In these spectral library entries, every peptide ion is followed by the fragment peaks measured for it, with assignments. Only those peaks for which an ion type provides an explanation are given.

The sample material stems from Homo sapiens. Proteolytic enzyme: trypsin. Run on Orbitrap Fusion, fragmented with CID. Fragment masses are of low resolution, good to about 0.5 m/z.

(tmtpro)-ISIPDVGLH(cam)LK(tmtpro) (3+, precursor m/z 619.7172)
379.90  30 y3++
418.35  10 b1+
436.40  5 y4++
451.33  31 y1+
452.24  6 y1+ 13C
464.89  16 y5++
505.31  7 b2+
514.48  100 y6++
564.43  25 y2+
565.41  10 y2+ 13C
600.38  9 b3-H2O+
613.99  19 precursor-H2O+++
647.34  29 b9++
703.92  16 b10++
720.65  11 y10++
758.41  9 y3+
830.51  33 b5+
831.45  10 b5+ 13C
929.61  6 b6+
986.54  6 b7+
1099.70  11 b8+
1100.79  6 b8+ 13C
Match probability: 0.90

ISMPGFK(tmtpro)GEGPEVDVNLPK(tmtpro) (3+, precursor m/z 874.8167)
451.34  9 y1+
548.41  100 y2+
549.40  19 y2+ 13C
661.48  12 y3+
686.58  9 y10++
764.70  83 y16+++
767.95  8 b12++
775.58  23 y4+
776.58  9 y4+ 13C
779.67  7 y12++
808.45  36 y17+++ or b13-H2O++
817.37  9 b13++
915.73  11 b15-H2O++
924.69  14 b15++
981.77  17 b16++
989.64  14 y6+
990.56  8 y6+ 13C
1029.26  40 b17-H2O++
1038.31  77 b17++
1088.67  7 y7+
1146.41  10 y16++
1251.72  7 b9+
Match probability: 0.99

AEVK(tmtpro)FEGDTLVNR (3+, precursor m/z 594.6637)
201.10  9 b2+
300.10  8 b3+
366.74  15 b4++
388.26  37 y3+
495.94  15 b6-H2O++
504.93  100 b6++
525.99  16 y9++
528.16  23 y11+++
533.48  11 b7++
588.67  8 precursor-H2O+++
602.42  13 y5+
688.95  10 b10-H2O++
698.07  25 b10++
717.40  13 y6+
732.57  18 b4+
733.47  9 b4+ 13C
742.11  52 y10++
747.64  12 b11++
774.47  98 y7+
775.48  33 y7+ 13C
791.65  20 y11++
903.49  34 y8+
904.49  17 y8+ 13C
1050.59  15 y9+
1051.54  8 y9+ 13C
Match probability: 0.99